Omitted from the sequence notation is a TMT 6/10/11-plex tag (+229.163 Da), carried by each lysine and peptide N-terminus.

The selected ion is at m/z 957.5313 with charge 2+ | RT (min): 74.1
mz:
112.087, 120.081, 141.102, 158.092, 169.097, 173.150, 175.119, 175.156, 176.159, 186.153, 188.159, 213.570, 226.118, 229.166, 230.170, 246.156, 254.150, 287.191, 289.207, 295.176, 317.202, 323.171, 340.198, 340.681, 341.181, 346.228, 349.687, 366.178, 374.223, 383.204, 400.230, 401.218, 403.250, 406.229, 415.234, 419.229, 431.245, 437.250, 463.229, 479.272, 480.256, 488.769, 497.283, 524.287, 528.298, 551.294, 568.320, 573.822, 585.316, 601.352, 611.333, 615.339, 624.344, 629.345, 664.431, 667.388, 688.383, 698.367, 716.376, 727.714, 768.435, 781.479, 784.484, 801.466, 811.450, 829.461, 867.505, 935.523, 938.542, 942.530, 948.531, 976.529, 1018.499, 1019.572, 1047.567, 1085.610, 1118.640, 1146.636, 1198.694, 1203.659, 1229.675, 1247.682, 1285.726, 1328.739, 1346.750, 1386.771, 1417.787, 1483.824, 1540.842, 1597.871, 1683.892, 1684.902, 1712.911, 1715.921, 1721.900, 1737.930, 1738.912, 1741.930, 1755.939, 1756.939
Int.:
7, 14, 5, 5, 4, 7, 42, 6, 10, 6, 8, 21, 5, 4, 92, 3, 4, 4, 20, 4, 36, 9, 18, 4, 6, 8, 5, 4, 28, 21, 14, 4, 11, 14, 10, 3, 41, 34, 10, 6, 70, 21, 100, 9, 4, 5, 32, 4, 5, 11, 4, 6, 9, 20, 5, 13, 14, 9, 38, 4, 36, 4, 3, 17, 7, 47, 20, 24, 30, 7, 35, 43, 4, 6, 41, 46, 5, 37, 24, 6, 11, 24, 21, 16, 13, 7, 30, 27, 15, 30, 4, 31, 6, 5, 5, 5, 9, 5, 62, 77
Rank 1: SGGPTSLFAVTVAPPGAR
Assignment confidence: 99%
Formula: C83[13C]4H141N22[15N]O25
Mass error: -4.9 ppm
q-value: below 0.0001
Neutral mass: 1913.048 Da
Fragment annotation:
mz,ion
112.087,imm R-17
120.081,imm F
141.102,AP-28 internal
158.092,y1-17
169.097,AP internal
175.119,y1
226.118,PGA internal
230.170,tag ion
246.156,y2
289.207,a1
317.202,b1
323.171,APPG internal
346.228,a2
374.223,b2
383.204,y4-17
400.230,y4
403.250,a3
419.229,SLFA internal
431.245,b3
480.256,y5-17
497.283,y5
528.298,b4
551.294,y6-17
568.320,y6
601.352,a5
611.333,b5-18
629.345,b5
667.388,y7
688.383,a6
698.367,b6-18
716.376,b6
768.435,y8
801.466,a7
811.450,b7-18
829.461,b7
867.505,y9
938.542,y10
948.531,precursor-18^2
976.529,b8
1019.572,a9
1047.567,b9
1085.610,y11
1118.640,a10
1146.636,b10
1198.694,y12
1229.675,b11-18
1247.682,b11
1285.726,y13
1328.739,b12-18
1346.750,b12
1386.771,y14
1417.787,b13
1483.824,y15
1540.842,y16
1597.871,y17

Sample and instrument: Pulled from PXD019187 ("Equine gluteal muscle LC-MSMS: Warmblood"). Sample species: Equus caballus. Sample conditions: strain: Warmblood; material: gluteus medius muscle; mixed groups: myofibrillar myopathy and control horses in one TMT10 set; extract: RIPA buffer protein extract, tryptic peptides. Proteolysis: trypsin. The mass spectrometer was Q Exactive HF.